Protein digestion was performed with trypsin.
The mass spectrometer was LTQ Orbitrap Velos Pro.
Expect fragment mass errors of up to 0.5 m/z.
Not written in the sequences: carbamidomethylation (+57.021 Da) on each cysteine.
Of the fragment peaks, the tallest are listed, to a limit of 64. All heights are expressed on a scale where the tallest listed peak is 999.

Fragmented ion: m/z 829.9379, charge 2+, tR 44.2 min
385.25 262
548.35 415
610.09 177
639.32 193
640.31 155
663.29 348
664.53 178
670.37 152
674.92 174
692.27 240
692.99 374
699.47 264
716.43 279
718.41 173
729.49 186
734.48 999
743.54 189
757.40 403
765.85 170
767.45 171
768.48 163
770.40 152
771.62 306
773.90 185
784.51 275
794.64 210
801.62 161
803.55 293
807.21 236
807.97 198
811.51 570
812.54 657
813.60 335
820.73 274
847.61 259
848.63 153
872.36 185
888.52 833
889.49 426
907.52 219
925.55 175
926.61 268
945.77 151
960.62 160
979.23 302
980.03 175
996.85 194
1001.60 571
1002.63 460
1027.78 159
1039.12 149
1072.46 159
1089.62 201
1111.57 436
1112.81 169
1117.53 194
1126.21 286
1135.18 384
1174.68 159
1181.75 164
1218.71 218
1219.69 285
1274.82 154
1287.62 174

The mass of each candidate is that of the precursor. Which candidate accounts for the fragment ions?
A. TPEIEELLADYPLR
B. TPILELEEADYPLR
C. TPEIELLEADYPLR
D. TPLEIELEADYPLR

Answer: A

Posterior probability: 99%
Peak assignments:
mz,ion
385.25,y3
548.35,y4
663.29,y5
734.48,y6
847.61,y7
960.62,y8
1089.62,y9
1218.71,y10
610.09,y10^2
699.47,b6
812.54,b7
925.55,b8
1111.57,b10
1274.82,b11
716.43,y6-H2O
907.52,b8-H2O
813.60,b7+i
848.63,y7+i